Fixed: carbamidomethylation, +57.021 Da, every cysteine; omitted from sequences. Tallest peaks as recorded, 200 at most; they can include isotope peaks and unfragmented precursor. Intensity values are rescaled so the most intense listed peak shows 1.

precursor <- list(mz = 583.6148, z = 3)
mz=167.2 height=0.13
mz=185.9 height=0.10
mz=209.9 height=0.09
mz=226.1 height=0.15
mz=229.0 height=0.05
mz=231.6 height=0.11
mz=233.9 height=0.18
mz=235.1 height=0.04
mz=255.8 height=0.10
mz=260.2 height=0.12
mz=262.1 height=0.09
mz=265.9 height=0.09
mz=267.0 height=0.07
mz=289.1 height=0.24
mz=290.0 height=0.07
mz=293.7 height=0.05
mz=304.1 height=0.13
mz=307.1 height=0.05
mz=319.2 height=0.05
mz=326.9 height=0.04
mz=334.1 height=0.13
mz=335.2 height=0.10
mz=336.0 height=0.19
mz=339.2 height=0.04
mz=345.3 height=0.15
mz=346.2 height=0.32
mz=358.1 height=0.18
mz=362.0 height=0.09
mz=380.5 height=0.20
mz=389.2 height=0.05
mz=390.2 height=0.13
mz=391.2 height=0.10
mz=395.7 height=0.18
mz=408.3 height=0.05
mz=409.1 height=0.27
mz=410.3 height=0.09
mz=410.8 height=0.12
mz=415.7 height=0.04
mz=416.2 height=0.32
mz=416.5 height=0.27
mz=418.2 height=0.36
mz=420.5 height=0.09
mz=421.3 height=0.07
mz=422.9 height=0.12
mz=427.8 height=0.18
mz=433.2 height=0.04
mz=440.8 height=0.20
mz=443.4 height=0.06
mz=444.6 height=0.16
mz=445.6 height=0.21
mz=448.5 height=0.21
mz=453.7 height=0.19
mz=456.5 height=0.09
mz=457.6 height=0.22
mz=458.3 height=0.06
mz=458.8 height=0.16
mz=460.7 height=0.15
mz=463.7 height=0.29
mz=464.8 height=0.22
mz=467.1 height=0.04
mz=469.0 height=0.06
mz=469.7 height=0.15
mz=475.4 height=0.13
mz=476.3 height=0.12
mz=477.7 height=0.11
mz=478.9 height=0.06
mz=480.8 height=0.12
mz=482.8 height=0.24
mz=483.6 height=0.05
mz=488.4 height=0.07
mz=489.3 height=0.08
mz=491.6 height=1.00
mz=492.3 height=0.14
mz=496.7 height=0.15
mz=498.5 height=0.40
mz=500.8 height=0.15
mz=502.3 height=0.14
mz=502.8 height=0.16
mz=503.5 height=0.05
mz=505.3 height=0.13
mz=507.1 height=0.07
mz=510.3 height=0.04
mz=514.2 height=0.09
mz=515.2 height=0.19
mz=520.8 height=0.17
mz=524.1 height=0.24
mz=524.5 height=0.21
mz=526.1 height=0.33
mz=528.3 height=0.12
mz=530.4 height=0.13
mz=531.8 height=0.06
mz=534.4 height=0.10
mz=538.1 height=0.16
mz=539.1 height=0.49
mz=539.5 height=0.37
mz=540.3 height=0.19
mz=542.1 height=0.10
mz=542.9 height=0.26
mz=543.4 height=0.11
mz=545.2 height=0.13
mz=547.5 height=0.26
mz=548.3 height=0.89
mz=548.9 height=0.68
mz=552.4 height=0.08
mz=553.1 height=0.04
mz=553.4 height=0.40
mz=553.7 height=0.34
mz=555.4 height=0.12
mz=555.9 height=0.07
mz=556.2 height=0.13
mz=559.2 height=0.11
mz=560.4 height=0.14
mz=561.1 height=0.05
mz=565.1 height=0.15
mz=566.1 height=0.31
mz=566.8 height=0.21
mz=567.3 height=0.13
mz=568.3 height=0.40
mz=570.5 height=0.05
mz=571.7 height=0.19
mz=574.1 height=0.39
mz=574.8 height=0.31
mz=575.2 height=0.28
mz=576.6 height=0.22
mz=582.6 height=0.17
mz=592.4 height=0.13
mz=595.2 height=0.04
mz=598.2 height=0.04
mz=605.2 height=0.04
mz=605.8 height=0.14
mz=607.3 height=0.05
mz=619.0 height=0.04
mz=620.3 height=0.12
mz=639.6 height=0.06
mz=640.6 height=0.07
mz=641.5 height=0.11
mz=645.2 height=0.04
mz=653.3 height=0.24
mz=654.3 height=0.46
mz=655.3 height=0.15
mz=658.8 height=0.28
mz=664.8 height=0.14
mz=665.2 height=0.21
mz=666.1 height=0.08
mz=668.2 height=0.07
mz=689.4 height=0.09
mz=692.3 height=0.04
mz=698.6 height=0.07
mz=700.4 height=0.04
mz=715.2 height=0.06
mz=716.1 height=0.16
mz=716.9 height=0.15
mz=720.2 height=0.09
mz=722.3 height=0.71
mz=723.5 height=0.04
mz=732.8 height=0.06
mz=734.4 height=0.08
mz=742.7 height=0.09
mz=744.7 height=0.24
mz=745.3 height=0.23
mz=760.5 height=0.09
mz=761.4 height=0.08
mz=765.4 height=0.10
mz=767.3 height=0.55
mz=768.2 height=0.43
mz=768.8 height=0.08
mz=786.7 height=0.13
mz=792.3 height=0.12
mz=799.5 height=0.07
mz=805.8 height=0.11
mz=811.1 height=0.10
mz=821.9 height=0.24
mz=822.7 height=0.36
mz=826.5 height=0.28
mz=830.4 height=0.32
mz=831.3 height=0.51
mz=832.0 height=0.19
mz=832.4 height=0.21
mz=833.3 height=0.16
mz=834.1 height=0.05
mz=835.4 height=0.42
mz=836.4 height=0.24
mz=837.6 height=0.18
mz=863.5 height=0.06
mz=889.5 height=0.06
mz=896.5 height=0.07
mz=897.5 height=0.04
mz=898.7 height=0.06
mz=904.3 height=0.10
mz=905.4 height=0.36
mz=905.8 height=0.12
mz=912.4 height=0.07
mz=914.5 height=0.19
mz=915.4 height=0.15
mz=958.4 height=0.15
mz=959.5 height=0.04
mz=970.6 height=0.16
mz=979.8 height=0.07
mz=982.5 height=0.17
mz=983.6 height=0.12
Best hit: HPSVPFGLM(+15.99)LN(+0.98)GYGDK
Probability correct: 0.98
Other candidates: none
Modifications: oxidation on M9 and deamidation on N11
Calculated monoisotopic mass: 1747.8240 Da
Precursor mass error: -0.8 ppm
Matched intensity: 20%
Bonds covered: 9 of 15
Order taken from the database: H1-V4, P5-F6, G12-Y13, D15-K16
Peak assignments: 491.6: b9++ | 548.3: b10++ | 722.3: b7+ | 767.3: y7+ | 539.1: y5+ | 654.3: y6+ | 835.4: b8+ | 418.2: b8++ | 542.9: y10++ | 836.4: b8+ isotope | 982.5: b9+ | 655.3: y6+ isotope | 664.8: y12++ | 605.8: b11++ | 304.1: b3-H2O+ | 983.6: b9+ isotope | 514.2: y9++ | 262.1: y2+ | 421.3: b4+ | 319.2: y3+

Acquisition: Organism: Dyscophus guineti. The sample: time: adult. Protein cleavage by trypsin. Instrument of acquisition: Q Exactive. Fragment tolerance: 0.5 m/z.